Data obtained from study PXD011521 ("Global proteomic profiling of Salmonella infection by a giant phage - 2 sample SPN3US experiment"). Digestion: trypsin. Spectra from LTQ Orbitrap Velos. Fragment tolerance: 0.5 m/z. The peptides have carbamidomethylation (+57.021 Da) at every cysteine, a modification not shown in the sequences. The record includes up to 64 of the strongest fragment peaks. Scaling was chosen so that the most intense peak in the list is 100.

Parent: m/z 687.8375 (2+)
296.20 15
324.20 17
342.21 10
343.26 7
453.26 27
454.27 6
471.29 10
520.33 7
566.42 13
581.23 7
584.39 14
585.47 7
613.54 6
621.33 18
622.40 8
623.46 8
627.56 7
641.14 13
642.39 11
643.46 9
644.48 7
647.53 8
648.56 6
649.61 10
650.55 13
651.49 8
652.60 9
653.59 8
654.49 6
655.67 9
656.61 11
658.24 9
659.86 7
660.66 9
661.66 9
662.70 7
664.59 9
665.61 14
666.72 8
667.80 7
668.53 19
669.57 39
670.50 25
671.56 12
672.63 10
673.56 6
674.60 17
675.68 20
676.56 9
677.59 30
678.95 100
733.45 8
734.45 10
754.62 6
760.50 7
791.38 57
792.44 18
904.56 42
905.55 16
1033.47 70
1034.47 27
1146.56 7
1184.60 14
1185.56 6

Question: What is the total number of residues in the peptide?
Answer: It contains 11 residues.

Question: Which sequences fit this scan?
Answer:
#1 (+42.01)-WLELGLTDEEK 0.85

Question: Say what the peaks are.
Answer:
* 678.95 = parent-H2O++
* 1033.47 = y9+
* 791.38 = y7+
* 904.56 = y8+
* 1034.47 = y9+ iso1
* 453.26 = b3-H2O+
* 792.44 = y7+ iso1
* 621.33 = y5+
* 324.20 = b2-H2O+
* 905.55 = y8+ iso1
* 584.39 = b4+
* 566.42 = b4-H2O+
* 734.45 = y6+
* 471.29 = b3+
* 342.21 = b2+
* 622.40 = y5+ iso1
* 623.46 = b5-H2O+
* 1146.56 = y10+
* 520.33 = y4+
* 585.47 = b4+ iso1
* 754.62 = b6+
* 454.27 = b3-H2O+ iso1

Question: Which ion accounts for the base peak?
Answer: The ion observed at m/z 678.95 is parent-H2O++. It represents the whole peptide after loss of water.

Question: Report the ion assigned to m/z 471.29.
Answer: The peak at m/z 471.29 is b3+: the first 3 residues (WLE), charge 1+.

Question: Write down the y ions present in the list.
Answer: y4, y5, y6, y7, y8, y9 and y10.

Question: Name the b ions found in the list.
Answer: b2, b3, b4 and b6.